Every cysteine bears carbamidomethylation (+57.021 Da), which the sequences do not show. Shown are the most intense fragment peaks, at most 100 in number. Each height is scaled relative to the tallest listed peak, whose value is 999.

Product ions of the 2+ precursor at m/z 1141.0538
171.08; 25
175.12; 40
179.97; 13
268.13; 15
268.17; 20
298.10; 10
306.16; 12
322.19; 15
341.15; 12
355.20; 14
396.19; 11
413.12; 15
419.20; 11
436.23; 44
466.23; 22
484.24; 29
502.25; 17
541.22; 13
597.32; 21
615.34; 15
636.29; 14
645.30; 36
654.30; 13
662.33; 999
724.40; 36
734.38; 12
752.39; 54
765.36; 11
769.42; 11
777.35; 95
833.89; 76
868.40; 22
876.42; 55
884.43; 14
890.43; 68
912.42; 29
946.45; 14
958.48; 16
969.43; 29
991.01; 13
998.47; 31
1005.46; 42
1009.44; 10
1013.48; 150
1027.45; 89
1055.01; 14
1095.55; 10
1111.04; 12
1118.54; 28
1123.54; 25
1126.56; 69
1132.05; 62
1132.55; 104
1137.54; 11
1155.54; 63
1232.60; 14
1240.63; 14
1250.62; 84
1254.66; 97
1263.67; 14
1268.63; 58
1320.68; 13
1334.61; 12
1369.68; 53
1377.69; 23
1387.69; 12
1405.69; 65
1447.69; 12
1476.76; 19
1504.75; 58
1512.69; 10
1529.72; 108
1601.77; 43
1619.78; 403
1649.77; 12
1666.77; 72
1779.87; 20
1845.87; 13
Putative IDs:
1. ATLSELHCDKLHVDPENFR: confident
Monoisotopic mass: 2280.0957 Da
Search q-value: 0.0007
Protein's organism: Homo sapiens
Residues the ladder does not order: A1-T2, S4-E5, P15-E16
Fragment assignments: y1 at 175.12, b3-H2O at 268.17, internal-HC at 298.10, y2 at 322.19, internal-PEN at 341.15, b4-H2O at 355.20, internal-HCD at 413.12, y3-NH3 at 419.20, y3 at 436.23, b5-H2O at 484.24, b5 at 502.25, internal-HCDK at 541.22, b6-H2O at 597.32, b6 at 615.34, y5-NH3 at 645.30, y5 at 662.33, a7 at 724.40, b7-H2O at 734.38, b7 at 752.39, y12²⁺ at 765.36, y6 at 777.35, y13²⁺ at 833.89, y7 at 876.42, a8 at 884.43, y14²⁺ at 890.43, b8 at 912.42, y16²⁺ at 998.47, b9-H2O at 1009.44, y8 at 1013.48, b9 at 1027.45, y17²⁺ at 1055.01, y9 at 1126.56, parent-H2O²⁺ at 1132.05, parent-NH3²⁺ at 1132.55, b10-H2O at 1137.54, b10 at 1155.54, a11 at 1240.63, b11-H2O at 1250.62, y10 at 1254.66, b11 at 1268.63, y11 at 1369.68, a12 at 1377.69, b12-H2O at 1387.69, b12 at 1405.69, a13 at 1476.76, b13 at 1504.75, y12-NH3 at 1512.69, y12 at 1529.72, b14-H2O at 1601.77, b14 at 1619.78, y13 at 1666.77, y14 at 1779.87, b16 at 1845.87

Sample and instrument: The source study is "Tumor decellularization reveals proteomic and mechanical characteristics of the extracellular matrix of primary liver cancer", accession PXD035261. The sample analysed here came from Homo sapiens. Peptides were produced with trypsin as the protease. Instrument: Orbitrap Fusion Lumos (fragmentation by HCD).